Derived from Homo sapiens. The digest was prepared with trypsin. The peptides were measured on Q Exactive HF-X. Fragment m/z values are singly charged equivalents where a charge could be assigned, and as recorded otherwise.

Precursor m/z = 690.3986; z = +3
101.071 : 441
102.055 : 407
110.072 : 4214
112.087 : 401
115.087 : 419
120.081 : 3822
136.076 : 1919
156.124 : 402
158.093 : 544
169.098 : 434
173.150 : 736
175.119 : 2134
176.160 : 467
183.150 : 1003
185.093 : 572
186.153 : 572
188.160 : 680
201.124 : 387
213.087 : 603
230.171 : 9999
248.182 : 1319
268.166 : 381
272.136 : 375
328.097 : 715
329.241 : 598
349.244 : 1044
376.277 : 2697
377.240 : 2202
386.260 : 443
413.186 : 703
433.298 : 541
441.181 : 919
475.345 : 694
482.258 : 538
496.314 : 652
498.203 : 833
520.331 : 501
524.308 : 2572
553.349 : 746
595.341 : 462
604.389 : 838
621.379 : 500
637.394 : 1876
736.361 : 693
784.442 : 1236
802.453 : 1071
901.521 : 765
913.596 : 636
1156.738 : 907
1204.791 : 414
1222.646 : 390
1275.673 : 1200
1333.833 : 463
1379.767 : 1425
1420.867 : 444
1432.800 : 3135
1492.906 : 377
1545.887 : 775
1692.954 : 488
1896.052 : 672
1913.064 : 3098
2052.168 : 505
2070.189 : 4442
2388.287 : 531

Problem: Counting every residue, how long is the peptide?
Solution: Number of residues: 14.

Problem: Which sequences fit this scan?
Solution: [TMT6plex]-FFLPIK[TMT6plex]ESATSTNR (prob. 99%)

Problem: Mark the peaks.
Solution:
m/z 102.055: immonium E
m/z 112.087: immonium R-NH3
m/z 120.081: immonium F
m/z 158.093: y1-NH3
m/z 175.119: y1
m/z 230.171: intact tag
m/z 272.136: y2-NH3
m/z 349.244: a1
m/z 377.240: b1
m/z 496.314: a2
m/z 524.308: b2
m/z 637.394: b3
m/z 736.361: y7
m/z 1204.791: b6
m/z 1333.833: b7
m/z 1420.867: b8
m/z 1432.800: y11
m/z 1545.887: y12
m/z 1692.954: y13